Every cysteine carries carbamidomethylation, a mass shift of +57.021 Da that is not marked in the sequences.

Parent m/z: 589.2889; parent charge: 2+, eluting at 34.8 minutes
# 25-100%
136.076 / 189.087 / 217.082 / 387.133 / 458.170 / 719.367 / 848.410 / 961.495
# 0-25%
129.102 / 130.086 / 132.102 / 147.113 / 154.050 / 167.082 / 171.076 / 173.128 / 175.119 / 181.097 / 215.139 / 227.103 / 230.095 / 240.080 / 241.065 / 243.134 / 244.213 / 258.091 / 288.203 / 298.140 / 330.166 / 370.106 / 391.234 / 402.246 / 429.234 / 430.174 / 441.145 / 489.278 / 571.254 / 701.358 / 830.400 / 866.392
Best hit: SEIEETSNIR 0.99
PTMs: none
Theoretical neutral mass: 1176.5622 Da
Share of listed intensity explained: 60%
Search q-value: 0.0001
From protein: Uncharacterized protein (EHI_049950, C4LUJ3)
Protein positions: 388-397
Species: Entamoeba histolytica
Observed mass: 1176.563 Da
Annotation: 175.119 (y1); 288.203 (y2); 402.246 (y3); 489.278 (y4); 719.367 (y6); 848.410 (y7); 961.495 (y8); 217.082 (b2); 330.166 (b3); 701.358 (y6-18); 830.400 (y7-18); 189.087 (a2); 215.139 (internal EI-28); 243.134 (internal EI)

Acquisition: Taxon: Entamoeba histolytica HM-1:IMSS. Sample conditions: strain: HM-1:IMSS; material: trophozoites; genotype: HA-EhRacM overexpression; treatment: DSP crosslinking; medium: BIS medium; extract: anti-HA co-immunoprecipitation eluate. Protease: trypsin. The data come from Orbitrap Fusion Lumos.